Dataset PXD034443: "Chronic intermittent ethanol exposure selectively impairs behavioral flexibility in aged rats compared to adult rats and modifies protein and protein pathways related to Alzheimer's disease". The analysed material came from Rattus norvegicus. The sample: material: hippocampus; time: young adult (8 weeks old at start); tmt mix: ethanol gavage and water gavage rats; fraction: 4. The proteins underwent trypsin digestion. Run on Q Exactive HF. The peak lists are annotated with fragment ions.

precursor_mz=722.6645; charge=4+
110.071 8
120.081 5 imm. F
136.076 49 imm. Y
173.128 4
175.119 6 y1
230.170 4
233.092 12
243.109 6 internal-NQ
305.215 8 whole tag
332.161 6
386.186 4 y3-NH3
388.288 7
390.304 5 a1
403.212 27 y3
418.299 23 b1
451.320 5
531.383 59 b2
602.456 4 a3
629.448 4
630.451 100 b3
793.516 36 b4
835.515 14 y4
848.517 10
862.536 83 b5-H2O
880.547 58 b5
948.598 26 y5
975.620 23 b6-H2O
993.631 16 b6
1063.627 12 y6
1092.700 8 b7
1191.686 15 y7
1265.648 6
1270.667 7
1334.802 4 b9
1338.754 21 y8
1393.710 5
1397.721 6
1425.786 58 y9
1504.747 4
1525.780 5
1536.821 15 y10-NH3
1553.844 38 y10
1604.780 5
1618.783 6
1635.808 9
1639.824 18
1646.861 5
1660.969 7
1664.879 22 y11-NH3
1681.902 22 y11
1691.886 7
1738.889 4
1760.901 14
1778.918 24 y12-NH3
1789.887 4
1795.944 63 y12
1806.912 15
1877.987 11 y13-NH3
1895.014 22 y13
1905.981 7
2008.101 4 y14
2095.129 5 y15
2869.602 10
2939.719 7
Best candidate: (tmtpro)-ILVYSLVNQQSFQDIK(tmtpro)PMR
Match probability: 0.99
Matched intensity: 81%
Backbone bonds with an ion: 17 of 18
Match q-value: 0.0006
Peptide ends: one end was not made by the enzyme
Stretches of unproven order: P17-M18